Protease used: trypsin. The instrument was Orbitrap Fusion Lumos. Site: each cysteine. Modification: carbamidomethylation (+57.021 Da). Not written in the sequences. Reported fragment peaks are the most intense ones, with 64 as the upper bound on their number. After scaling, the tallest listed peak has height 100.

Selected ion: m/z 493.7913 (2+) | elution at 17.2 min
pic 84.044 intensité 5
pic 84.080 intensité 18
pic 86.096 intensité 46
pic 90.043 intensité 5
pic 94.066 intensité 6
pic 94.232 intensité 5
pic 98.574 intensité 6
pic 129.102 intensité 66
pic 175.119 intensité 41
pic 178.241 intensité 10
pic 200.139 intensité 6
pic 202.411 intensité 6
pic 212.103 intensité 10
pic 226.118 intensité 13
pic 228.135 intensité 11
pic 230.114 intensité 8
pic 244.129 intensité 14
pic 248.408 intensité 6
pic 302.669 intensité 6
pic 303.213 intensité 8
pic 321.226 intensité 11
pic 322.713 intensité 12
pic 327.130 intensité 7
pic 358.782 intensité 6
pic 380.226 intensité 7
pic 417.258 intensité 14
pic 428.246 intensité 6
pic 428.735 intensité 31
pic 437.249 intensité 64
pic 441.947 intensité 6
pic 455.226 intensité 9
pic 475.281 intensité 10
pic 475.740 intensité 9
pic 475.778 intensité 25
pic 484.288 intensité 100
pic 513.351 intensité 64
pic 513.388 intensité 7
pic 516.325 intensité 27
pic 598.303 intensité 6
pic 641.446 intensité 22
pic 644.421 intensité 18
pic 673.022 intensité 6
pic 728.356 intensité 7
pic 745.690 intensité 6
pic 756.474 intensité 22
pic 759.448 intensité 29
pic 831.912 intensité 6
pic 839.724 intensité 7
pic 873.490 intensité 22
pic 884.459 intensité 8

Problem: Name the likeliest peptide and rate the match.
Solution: INDKVNKR
Chance of being right: 99%

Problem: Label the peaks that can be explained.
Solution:
mz,ion
437.249,y7 2+
86.096,immonium L/I
175.119,y1
428.735,y7-NH3 2+
759.448,y6
516.325,y4
873.490,y7
644.421,y5
84.080,immonium K-NH3
417.258,y3
322.713,y5 2+
228.135,b2
303.213,y2
380.226,y6 2+
200.139,a2
428.246,y7-H2O 2+

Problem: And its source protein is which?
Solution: Organic solvent tolerance-like N-terminal domain-containing protein (CUC04_05195, A0A2G9IGD9), residues 279 to 286; the same sequence is also encoded elsewhere (other genes: 12).

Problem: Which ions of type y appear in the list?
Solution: y1, y2, y3, y4, y5, y6 and y7.